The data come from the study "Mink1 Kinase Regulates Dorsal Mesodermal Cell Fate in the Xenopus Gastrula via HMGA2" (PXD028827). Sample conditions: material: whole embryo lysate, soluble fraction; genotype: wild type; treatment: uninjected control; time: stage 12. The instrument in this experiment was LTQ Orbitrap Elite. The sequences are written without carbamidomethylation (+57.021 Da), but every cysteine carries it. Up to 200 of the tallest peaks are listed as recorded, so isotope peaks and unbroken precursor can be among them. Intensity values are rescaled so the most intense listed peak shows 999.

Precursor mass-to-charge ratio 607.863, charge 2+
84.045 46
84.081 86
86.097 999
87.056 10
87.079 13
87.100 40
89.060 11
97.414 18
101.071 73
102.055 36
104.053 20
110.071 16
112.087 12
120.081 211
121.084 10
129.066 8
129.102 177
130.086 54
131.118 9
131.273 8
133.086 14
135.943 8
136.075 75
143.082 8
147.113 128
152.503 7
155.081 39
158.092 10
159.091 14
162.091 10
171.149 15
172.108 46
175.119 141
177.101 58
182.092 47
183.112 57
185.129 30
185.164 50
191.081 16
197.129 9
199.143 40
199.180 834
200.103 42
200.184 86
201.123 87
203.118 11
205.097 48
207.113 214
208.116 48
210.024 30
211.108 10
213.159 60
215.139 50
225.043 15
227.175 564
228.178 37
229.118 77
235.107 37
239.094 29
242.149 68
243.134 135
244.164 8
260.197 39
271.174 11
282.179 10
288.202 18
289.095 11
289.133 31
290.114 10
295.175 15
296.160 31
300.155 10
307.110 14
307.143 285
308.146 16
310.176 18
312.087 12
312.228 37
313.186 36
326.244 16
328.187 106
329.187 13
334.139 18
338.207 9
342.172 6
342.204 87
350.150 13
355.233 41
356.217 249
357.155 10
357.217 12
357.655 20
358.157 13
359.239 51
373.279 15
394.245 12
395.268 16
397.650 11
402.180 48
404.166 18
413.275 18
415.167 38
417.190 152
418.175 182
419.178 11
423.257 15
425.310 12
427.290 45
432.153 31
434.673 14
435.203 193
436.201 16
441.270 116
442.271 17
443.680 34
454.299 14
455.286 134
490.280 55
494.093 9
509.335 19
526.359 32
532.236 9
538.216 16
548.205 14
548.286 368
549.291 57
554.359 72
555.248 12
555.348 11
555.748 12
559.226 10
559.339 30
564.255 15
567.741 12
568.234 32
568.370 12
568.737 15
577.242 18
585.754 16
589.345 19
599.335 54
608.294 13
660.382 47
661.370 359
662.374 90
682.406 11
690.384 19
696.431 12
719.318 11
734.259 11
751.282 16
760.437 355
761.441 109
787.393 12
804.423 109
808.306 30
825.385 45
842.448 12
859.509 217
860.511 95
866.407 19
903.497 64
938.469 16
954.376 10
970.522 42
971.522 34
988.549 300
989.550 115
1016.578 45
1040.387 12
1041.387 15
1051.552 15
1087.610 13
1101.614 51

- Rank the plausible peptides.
  LLEVVILQCK
Assignment confidence: confident, 99%

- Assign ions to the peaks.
  immonium L/I = 86.097 | a2 = 199.180 | b2 = 227.175 | y4 = 548.286 | y5 = 661.370 | y6 = 760.437 | y8 = 988.549 | y2 = 307.143 | b3 = 356.217 | y7 = 859.509 | y3 = 435.203 | y3-NH3 = 418.175 | y1-H2O = 129.102 | y3-H2O = 417.190 | int LE = 243.134 | b4 = 455.286 | y1 = 147.113 | int LEVV = 441.270 | y8+i = 989.550 | y6+i = 761.441 | int EVV = 328.187 | y7+i = 860.511 | y5+i = 662.374 | int LEV = 342.204 | int EV-CO = 201.123 | a2+i = 200.184 | immonium K-NH3 = 84.081 | int EV = 229.118 | immonium Q = 101.071 | b5 = 554.359 | int LQ = 242.149 | int VI = 213.159 | y4+i = 549.291 | y1-NH3 = 130.086 | int VI-CO = 185.164 | int LE-CO = 215.139 | int LQC = 402.180 | immonium E-H2O = 84.045 | a4 = 427.290 | int ILQ = 355.233 | int VV = 199.143 | immonium L/I+i = 87.100 | int VVI = 312.228 | b2+i = 228.178 | immonium E = 102.055 | a5 = 526.359 | y2-H2O = 289.133 | int EVV-H2O = 310.176 | int LEVV+i = 442.271 | y2+i = 308.146 | int VIL = 326.244 | y3+i = 436.201 | int VV-CO = 171.149 | int VILQ = 454.299 | int EVV+i = 329.187 | b3+i = 357.217 | int VVIL = 425.310 | y3-NH3+i = 419.178 | int QC = 289.095 | int EV-H2O = 211.108 | y2-NH3 = 290.114 | b3-H2O = 338.207

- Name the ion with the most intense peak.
  m/z 86.097 is assigned as immonium L/I, that is, the immonium ion of leucine or isoleucine.

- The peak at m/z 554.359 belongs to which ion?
  At m/z 554.359: b5, corresponding to the first 5 residues (LLEVV), charge 1+.

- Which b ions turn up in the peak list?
  b2, b3, b4 and b5.

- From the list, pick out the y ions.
  y1, y2, y3, y4, y5, y6, y7 and y8.